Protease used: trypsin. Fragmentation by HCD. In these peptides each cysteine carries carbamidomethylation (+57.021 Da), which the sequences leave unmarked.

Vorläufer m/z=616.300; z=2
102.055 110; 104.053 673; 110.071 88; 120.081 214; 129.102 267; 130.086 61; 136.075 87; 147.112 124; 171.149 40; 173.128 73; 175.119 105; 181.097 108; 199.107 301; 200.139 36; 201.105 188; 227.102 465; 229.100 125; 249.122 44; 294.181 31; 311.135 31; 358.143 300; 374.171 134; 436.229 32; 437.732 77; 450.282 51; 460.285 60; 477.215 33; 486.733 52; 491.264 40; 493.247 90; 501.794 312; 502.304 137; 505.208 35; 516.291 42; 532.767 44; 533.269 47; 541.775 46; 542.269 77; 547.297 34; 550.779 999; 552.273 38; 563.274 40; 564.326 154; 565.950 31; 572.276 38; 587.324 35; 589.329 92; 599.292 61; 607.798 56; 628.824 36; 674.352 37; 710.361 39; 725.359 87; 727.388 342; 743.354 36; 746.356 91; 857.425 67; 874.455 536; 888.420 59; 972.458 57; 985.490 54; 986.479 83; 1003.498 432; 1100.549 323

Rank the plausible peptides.
1. MPEFYNRFK, probability 0.99

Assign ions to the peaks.
147.11 (y1) | 294.18 (y2) | 450.28 (y3) | 564.33 (y4) | 727.39 (y5) | 874.46 (y6) | 437.73 (y6 2+) | 1003.50 (y7) | 1100.55 (y8) | 550.78 (y8 2+) | 229.10 (b2) | 358.14 (b3) | 505.21 (b4) | 129.10 (y1-H2O) | 130.09 (y1-NH3) | 547.30 (y4-NH3) | 710.36 (y5-NH3) | 857.43 (y6-NH3) | 985.49 (y7-H2O) | 986.48 (y7-NH3) | 493.25 (y7-H2O 2+) | 541.78 (y8-H2O 2+) | 542.27 (y8-NH3 2+) | 201.11 (a2) | 477.22 (a4) | 199.11 (int. PE-CO) | 227.10 (int. PE) | 374.17 (int. PEF) | 102.06 (E immonium) | 104.05 (M immonium) | 120.08 (F immonium) | 136.08 (Y immonium)

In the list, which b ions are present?
b2, b3 and b4.

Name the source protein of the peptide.
Argininosuccinate synthase (ASS1, P00966), residues 147 to 155.

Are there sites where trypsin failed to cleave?
Number missed: 1, directly after R7.

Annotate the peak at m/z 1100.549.
At m/z 1100.549: y8, corresponding to the last 8 residues (PEFYNRFK), charge 1+.